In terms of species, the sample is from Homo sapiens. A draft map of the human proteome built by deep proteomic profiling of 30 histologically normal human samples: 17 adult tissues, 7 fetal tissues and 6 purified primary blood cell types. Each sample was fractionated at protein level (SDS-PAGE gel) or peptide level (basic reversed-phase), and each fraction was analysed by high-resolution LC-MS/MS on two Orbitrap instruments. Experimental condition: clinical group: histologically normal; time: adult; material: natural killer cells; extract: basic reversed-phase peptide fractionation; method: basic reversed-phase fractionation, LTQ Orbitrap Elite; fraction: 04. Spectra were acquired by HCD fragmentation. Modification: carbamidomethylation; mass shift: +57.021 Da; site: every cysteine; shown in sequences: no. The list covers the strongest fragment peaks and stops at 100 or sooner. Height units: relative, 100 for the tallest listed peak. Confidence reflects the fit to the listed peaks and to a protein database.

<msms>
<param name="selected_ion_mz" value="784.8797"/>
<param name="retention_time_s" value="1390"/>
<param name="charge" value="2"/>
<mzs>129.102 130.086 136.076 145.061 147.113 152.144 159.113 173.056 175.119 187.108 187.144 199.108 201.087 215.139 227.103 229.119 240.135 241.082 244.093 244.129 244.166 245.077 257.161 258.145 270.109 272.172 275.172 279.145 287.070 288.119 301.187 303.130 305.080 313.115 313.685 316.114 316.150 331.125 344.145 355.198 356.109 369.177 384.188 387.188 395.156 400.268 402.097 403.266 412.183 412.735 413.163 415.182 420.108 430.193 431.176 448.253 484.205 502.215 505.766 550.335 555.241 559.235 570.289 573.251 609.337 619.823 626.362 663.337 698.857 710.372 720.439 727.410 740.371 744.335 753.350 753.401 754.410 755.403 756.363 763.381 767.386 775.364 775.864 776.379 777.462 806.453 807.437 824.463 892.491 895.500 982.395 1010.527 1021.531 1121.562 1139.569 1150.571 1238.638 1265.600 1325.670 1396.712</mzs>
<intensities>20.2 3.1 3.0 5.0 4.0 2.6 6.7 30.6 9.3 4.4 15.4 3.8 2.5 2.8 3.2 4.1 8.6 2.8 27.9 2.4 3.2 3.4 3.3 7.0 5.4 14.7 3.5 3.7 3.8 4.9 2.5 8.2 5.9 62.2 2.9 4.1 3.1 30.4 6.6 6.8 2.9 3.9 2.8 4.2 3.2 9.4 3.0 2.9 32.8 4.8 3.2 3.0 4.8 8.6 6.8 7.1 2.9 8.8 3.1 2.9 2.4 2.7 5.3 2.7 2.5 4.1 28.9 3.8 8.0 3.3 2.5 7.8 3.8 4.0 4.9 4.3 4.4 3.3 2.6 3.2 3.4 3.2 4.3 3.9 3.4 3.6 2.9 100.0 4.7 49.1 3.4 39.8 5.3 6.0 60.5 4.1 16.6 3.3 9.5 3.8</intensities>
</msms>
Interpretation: (carb)-EASVEDAPTPEKPR, probability 99%
Elemental formula: C65H105N19O26; Mass error: -1.9 ppm; Backbone bonds with an ion: 12 of 13; Protein: SWI/SNF complex subunit SMARCC2 (SMARCC2, Q8TAQ2); Protein positions: 222-235; Protein's organism: Homo sapiens
Peaks accounted for:
y(7) 824.46
b(3)-H2O 313.12
y(10) 1139.57
y(8) 895.50
y(9) 1010.53
b(4)-H2O 412.18
b(1) 173.06
b(3) 331.13
y(5) 626.36
b(2) 244.09
y(11) 1238.64
y(2) 272.17
y(12) 1325.67
y(3) 400.27
y(1) 175.12
b(4) 430.19
internal EK-H2O 240.14
a(3) 303.13
y(13) 2+ 698.86
y(6) 727.41
y(8) 2+ 448.25
internal EK 258.15
internal PEK 355.20
internal SVED 431.18
internal SV-CO 159.11
internal VED 344.15
y(10)-H2O 1121.56
y(10) 2+ 570.29
a(1) 145.06
y(7) 2+ 412.74
internal SV 187.11
internal ASVE 387.19
internal VE 229.12
y(11) 2+ 619.82
internal EDA 316.11
y(13) 1396.71
internal PT 199.11
y(12) 2+ 663.34
y(7)-H2O 806.45
internal ED 245.08
internal PE 227.10
y(9) 2+ 505.77
internal SVE 316.15
internal VEDA 415.18
y(7)-NH3 807.44
b(5) 559.24
y(5)-NH3 609.34